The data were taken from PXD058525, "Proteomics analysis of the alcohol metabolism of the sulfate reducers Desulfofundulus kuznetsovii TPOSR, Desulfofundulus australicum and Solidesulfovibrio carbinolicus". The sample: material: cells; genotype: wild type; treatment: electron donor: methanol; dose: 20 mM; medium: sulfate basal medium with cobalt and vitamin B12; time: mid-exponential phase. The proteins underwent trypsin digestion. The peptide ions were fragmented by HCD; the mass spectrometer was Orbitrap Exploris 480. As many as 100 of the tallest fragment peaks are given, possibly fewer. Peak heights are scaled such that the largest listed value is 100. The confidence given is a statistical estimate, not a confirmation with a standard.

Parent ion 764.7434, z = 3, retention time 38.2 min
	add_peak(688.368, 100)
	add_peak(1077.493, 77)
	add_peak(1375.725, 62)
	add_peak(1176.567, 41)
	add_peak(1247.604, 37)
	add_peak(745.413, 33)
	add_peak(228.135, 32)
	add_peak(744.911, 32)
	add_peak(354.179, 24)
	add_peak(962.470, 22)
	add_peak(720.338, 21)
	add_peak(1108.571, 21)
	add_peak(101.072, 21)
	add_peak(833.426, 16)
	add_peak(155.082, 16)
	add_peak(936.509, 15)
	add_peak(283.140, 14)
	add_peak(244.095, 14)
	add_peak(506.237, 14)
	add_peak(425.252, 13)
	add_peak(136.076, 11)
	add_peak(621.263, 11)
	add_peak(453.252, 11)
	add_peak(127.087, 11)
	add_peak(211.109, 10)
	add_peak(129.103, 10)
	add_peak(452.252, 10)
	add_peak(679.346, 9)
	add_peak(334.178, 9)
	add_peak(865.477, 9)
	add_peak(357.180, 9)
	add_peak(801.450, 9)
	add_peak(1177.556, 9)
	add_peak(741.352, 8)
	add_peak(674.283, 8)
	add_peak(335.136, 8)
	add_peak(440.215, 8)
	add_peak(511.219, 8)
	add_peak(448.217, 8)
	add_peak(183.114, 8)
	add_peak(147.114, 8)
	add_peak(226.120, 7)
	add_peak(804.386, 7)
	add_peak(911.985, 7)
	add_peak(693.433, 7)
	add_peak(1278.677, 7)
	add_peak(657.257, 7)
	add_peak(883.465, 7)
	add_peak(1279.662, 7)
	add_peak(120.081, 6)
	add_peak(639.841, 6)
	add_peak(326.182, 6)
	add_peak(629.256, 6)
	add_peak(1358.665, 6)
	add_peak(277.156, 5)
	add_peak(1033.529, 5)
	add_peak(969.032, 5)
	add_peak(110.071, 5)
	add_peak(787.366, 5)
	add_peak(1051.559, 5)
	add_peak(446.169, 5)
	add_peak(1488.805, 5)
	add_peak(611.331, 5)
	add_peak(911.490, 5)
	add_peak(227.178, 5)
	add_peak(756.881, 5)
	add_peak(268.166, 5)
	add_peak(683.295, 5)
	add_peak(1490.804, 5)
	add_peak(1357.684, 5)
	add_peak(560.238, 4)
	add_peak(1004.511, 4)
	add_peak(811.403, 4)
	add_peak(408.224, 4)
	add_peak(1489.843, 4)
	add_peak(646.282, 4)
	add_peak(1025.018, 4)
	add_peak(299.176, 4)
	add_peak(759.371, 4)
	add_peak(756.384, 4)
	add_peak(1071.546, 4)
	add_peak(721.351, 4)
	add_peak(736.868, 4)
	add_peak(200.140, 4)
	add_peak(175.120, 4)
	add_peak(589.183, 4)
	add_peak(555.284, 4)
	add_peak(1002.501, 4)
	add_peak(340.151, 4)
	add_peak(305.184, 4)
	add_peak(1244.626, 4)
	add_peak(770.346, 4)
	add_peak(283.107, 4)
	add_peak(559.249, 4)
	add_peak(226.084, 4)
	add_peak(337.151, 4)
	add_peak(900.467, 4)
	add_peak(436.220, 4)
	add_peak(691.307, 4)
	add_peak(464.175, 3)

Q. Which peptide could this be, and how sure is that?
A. LNENGYILPGLGDAGDKIFGTK (prob. 0.99)

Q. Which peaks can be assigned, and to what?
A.
ion	m/z
imm(F)	120.081
y1-H2O	129.103
imm(Y)	136.076
y1	147.114
a2	200.140
b2-NH3	211.109
int NE-H2O	226.084
int IL	227.178
b2	228.135
int NE	244.095
int LPG	268.166
int YI	277.156
y3	305.184
int GYI	334.178
int NGY	335.136
b3-NH3	340.151
b3	357.180
int PGLGD	440.215
y4	452.252
b5-NH3	511.219
y12^2+	611.331
y13^2+	639.841
b6-NH3	674.283
y14^2+	688.368
b6	691.307
y6	693.433
y15^2+	744.911
y15^2+ M+1	745.413
b7-NH3	787.366
y16^2+	801.450
b7	804.386
y8	865.477
y18^2+	911.490
b18-H2O^2+	911.985
y9	936.509
y10-H2O	1033.529
y10	1051.559
b10	1071.546
y11	1108.571
y13	1278.677
y14	1375.725
y15	1488.805
Likely interfering peptide: GPQAVDEIVDAMER (2+), giving b2 155.082, y1 175.120, b3 283.140, b4 354.179, y6 720.338, y7 833.426, y8 962.470, y9 1077.493, y10 1176.567, y11 1247.604